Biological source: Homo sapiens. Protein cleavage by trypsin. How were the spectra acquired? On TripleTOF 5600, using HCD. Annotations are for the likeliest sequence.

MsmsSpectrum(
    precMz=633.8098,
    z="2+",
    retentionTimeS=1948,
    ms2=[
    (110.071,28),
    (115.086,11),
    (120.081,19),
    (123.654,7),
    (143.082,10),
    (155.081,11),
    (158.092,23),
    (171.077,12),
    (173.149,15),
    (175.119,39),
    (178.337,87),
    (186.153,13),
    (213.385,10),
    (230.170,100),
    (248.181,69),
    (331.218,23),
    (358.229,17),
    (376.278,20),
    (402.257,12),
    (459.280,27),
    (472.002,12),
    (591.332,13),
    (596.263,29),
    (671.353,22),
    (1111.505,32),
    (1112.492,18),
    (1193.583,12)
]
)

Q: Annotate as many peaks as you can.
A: 175.119 y1+ +R; 596.263 y4+ +C(+57.02)NF; 331.218 b1+ +(+229.16)-T; 402.257 b2+ +A; 459.280 b3+ +G; 671.353 b5+ +PD; 158.092 y1-NH3+; 120.081 imm(F); 230.170 whole tag

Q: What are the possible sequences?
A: (+229.16)-TAGPDC(+57.02)NFR [98%]

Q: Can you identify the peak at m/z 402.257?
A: What appears at m/z 402.257 is b2+, namely the first 2 residues (TA), charge 1+.

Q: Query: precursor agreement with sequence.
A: The m/z should be 633.8086 in theory, so the error is +2.0 ppm.